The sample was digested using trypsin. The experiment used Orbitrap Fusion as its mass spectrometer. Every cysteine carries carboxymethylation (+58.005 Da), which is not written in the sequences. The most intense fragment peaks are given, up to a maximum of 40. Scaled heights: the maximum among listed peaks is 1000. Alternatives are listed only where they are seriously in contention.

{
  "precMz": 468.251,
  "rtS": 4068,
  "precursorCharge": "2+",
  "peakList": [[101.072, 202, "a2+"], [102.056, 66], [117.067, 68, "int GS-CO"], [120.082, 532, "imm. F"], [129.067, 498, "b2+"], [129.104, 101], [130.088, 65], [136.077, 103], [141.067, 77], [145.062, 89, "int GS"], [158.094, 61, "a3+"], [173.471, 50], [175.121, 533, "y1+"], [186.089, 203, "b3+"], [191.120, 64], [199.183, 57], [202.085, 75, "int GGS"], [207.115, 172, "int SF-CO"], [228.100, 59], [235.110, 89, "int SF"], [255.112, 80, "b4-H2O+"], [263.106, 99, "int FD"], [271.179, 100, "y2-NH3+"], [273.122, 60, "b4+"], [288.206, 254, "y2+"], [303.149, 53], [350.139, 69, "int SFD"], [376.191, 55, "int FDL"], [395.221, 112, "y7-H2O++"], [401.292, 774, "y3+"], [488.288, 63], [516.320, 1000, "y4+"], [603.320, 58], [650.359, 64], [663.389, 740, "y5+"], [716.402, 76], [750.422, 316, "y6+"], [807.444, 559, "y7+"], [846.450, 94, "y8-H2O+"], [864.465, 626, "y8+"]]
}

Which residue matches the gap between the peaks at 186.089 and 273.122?
The observed gap, 87.033, agrees with the residue mass of serine (S), 87.032.

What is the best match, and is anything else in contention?
#1 AGGSFDLLR 99%

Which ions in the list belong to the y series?
y1, y2, y3, y4, y5, y6, y7 and y8.